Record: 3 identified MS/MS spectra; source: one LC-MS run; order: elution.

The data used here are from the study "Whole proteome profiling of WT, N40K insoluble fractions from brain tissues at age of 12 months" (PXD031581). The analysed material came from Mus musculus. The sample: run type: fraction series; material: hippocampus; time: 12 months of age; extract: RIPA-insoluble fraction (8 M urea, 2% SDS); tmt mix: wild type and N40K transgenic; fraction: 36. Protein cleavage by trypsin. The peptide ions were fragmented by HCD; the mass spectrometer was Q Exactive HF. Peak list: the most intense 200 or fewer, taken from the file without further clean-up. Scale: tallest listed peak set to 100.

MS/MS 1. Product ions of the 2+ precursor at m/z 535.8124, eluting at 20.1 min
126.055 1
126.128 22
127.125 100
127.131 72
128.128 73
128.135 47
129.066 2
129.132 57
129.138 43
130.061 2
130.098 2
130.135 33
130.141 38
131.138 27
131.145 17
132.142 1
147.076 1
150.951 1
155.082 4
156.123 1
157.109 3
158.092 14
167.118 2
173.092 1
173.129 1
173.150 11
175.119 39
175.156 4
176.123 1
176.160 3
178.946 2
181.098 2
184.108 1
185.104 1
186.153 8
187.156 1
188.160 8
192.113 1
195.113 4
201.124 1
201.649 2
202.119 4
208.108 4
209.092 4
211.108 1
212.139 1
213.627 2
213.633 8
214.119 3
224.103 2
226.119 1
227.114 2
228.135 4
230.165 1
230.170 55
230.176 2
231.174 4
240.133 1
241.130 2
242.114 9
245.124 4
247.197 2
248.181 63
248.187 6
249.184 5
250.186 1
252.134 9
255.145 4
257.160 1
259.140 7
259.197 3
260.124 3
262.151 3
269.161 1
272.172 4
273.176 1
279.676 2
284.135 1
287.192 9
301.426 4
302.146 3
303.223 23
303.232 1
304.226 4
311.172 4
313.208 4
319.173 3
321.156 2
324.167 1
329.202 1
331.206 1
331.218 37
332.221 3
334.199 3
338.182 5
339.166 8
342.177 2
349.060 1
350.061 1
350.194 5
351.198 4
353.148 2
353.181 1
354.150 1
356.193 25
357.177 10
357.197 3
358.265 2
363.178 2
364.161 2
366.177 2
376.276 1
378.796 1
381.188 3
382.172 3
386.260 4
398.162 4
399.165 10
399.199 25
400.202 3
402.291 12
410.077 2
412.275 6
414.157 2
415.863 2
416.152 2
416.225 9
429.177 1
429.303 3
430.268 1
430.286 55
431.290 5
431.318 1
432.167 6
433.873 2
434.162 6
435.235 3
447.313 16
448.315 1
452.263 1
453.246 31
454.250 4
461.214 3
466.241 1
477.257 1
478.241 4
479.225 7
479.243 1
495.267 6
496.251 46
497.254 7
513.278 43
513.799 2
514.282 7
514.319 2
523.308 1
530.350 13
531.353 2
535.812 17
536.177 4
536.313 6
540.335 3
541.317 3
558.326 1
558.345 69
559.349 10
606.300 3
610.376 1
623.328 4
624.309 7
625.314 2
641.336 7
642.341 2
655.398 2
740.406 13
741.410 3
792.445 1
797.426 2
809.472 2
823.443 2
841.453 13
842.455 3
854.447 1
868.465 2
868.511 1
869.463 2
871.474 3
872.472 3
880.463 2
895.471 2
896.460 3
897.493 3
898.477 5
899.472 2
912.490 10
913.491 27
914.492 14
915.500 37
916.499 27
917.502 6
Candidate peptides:
* [+229.1629]-TVQPPGSR	0.99
Fragment annotation: reporter = 126.13, reporter = 127.13, reporter = 127.13, reporter = 128.13, reporter = 128.14, reporter = 129.13, reporter = 129.14, reporter = 130.14, reporter = 130.14, reporter = 131.14, reporter = 131.15, reporter isotope = 132.14, internal PG = 155.08, y1-H2O = 157.11, y1-NH3 = 158.09, internal PP-CO = 167.12, y1 = 175.12, y1 isotope = 176.12, internal PP = 195.11, internal PGS-H2O = 224.10, internal QP = 226.12, internal VQ = 228.14, tag ion = 230.17, tag ion isotope = 231.17, internal PGS = 242.11, y2-NH3 = 245.12, internal PPG = 252.13, y2 = 262.15, y3-NH3 = 302.15, a1 = 303.22, a1 isotope = 304.23, y3 = 319.17, b1 = 331.22, b1 isotope = 332.22, internal PPGS = 339.17, y4-NH3 = 399.20, y4-NH3 isotope = 400.20, a2 = 402.29, b2-H2O = 412.28, y4 = 416.23, b2 = 430.29, b2 isotope = 431.29, y5-H2O = 495.27, y5-NH3 = 496.25, y5-NH3 isotope = 497.25, y5 = 513.28, y5 isotope = 514.28, a3 = 530.35, a3 isotope = 531.35, prec++ = 535.81, prec++ isotope = 536.31, b3-H2O = 540.34, b3-NH3 = 541.32, b3 = 558.35, b3 isotope = 559.35, y6-H2O = 623.33, y6-NH3 = 624.31, y6-NH3 isotope = 625.31, y6 = 641.34, y6 isotope = 642.34, b4 = 655.40, y7 = 740.41, y7 isotope = 741.41, b6-NH3 = 792.45, b6 = 809.47

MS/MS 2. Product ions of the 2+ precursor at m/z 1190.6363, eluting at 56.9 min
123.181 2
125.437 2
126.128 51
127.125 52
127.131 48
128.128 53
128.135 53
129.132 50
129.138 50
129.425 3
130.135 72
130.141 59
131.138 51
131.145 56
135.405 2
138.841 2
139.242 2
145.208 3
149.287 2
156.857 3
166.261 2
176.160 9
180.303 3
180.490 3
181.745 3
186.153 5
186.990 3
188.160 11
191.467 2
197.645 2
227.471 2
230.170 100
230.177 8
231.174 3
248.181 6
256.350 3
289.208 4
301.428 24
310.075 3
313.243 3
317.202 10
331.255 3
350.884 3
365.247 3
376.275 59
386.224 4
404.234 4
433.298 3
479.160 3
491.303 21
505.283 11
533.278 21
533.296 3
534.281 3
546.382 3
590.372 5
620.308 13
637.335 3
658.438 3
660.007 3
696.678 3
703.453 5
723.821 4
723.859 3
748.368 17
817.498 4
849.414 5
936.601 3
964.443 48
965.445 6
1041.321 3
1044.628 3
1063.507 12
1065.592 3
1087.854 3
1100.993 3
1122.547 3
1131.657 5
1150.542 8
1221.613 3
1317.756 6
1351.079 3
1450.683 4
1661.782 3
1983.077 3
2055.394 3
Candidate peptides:
* [+229.1629]-SSESQTDVSVSNLNLVDK[+229.1629]	0.99
Fragment annotation: reporter = 126.13, reporter = 127.13, reporter = 127.13, reporter = 128.13, reporter = 128.14, reporter = 129.13, reporter = 129.14, reporter = 130.14, reporter = 130.14, reporter = 131.14, reporter = 131.15, tag ion = 230.17, tag ion isotope = 231.17, a1 = 289.21, b1 = 317.20, y1 = 376.28, b2-H2O = 386.22, b2 = 404.23, y2 = 491.30, a3 = 505.28, b3 = 533.28, b3 isotope = 534.28, y3 = 590.37, b4 = 620.31, y4 = 703.45, b5 = 748.37, y5 = 817.50, b6 = 849.41, b7 = 964.44, b7 isotope = 965.45, y7 = 1044.63, b8 = 1063.51, a9 = 1122.55, y8 = 1131.66, b9 = 1150.54, y10 = 1317.76, b12 = 1450.68

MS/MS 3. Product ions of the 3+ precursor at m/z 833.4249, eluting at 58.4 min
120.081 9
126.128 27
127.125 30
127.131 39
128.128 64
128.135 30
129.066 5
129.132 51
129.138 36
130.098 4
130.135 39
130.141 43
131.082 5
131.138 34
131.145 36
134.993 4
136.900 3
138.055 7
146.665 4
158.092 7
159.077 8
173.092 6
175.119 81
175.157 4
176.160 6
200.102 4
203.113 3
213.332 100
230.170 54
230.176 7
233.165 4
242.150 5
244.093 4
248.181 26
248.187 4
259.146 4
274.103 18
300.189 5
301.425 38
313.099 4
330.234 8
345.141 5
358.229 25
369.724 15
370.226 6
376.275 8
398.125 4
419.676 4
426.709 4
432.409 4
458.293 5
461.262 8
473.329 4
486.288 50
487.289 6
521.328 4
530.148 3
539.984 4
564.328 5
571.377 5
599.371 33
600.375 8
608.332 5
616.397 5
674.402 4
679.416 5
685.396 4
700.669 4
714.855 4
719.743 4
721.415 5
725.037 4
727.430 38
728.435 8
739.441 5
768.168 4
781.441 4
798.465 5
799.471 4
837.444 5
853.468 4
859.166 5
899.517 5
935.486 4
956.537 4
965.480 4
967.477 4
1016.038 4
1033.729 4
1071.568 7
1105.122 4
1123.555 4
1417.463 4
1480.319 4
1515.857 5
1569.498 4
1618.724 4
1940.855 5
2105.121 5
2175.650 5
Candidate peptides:
* [+229.1629]-QQLQATGDASESAEDIFFRR	0.99
Fragment annotation: imm(F) = 120.08, reporter = 126.13, reporter = 127.13, reporter = 127.13, reporter = 128.13, reporter = 128.14, reporter = 129.13, reporter = 129.14, reporter = 130.14, reporter = 130.14, internal TG-CO = 131.08, reporter = 131.14, reporter = 131.15, y1-NH3 = 158.09, internal TG = 159.08, internal AT = 173.09, y1 = 175.12, internal QA = 200.10, tag ion = 230.17, internal QL = 242.15, internal GDA = 244.09, internal TGD = 274.10, a1 = 330.23, internal ATGD = 345.14, b1 = 358.23, y5++ = 369.72, y5++ isotope = 370.23, a2 = 458.29, y3-NH3 = 461.26, b2 = 486.29, b2 isotope = 487.29, internal IFFR = 564.33, a3 = 571.38, b3 = 599.37, b3 isotope = 600.38, y4-NH3 = 608.33, y5-NH3 = 721.42, b4 = 727.43, b4 isotope = 728.44, b5-NH3 = 781.44, b5 = 798.47, b5 isotope = 799.47, y6 = 853.47, b6 = 899.52, b7 = 956.54, y7-NH3 = 965.48, b8 = 1071.57, y9-NH3 = 1123.56